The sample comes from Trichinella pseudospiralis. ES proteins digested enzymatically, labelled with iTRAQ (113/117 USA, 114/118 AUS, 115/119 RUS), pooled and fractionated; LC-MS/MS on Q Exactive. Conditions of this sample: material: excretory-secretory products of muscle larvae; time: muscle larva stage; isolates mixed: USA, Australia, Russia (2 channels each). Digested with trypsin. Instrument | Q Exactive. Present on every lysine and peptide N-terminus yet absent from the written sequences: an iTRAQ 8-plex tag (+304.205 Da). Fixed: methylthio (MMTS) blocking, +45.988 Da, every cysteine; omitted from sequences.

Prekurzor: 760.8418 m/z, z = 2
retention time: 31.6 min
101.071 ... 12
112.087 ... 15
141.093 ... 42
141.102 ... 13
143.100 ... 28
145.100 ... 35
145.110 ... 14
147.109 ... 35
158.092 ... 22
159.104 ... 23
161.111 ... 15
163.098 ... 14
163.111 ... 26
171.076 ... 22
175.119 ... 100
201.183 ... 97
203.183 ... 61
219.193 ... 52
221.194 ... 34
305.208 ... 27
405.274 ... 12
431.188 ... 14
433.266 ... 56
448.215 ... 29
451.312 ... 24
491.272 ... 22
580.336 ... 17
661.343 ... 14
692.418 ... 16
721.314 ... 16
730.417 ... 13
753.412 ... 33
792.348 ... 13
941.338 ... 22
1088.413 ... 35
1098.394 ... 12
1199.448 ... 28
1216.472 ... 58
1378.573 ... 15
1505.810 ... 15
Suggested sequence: QFCAGSETGDR - secure
Modified residues: only the fixed ones
Elemental formula: C54[13C]7H97N18[15N]O22S2
Monoisotopic mass: 1519.6702 Da
Share of listed intensity explained: 31%
Backbone bonds with an ion: 6 of 10
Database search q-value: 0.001
Protein's organism: Trichinella pseudospiralis
Stretches of unproven order: G5-E7, T8-D10
What each peak is: 175.119 [y1 +R], 448.215 [y4 +TGD], 721.314 [y7 +GSE], 792.348 [y8 +A], 941.338 [y9 +C], 1088.413 [y10 +F], 433.266 [b1 +Q], 580.336 [b2 +F], 158.092 [y1-NH3], 431.188 [y4-NH3], 405.274 [a1], 101.071 [imm. Q], 112.087 [imm. R-NH3]